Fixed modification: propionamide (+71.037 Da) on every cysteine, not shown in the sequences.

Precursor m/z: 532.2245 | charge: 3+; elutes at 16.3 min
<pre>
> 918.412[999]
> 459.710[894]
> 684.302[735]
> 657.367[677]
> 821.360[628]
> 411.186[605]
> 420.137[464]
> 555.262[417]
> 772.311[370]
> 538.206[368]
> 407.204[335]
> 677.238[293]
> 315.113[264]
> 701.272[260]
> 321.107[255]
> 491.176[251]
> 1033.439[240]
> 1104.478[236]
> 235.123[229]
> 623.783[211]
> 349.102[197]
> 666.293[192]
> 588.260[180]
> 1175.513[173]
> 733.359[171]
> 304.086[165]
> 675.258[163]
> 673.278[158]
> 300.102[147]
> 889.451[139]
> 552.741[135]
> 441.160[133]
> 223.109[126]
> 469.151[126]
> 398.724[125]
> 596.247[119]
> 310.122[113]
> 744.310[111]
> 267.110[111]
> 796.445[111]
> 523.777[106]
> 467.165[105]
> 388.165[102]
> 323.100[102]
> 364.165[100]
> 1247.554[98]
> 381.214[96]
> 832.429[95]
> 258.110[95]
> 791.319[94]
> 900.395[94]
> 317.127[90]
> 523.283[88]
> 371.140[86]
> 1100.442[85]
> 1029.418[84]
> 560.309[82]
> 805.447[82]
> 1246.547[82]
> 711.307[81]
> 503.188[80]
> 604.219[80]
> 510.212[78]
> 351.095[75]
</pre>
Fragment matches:
258.110,internal AAD
267.110,internal HE
317.127,internal CAA
321.107,a2
349.102,b2
381.214,y3
388.165,internal CAAA
411.186,y6 2+
420.137,b3
459.710,y7 2+
491.176,b4
538.206,internal PHEC
552.741,y9 2+
555.262,y4
588.260,y10 2+
604.219,internal HECY
623.783,y11 2+
666.293,y5-H2O
677.238,b6
684.302,y5
701.272,internal PHECY
772.311,internal PHECYA
821.360,y6
900.395,y7-H2O
918.412,y7
1033.439,y8
1104.478,y9
1175.513,y10
1246.547,y11
1247.554,y11 M+1
What it could be:
1. CCAAADPHECYAK (99%)
Modified residues: only the fixed ones | Chemical formula: C65H99N19O22S3 | Theoretical neutral mass: 1593.6374 Da | Backbone bonds with an ion: 9 of 12 | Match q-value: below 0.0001 | Species: Homo sapiens | Precursor neutral mass: 1593.652 Da

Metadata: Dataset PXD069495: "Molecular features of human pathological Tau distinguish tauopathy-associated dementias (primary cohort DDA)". Organism(s): Homo sapiens. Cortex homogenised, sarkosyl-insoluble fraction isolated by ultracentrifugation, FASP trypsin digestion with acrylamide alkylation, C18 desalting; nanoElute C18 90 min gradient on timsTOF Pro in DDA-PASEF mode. The enzyme used for digestion was trypsin. The peptides were measured on timsTOF Pro.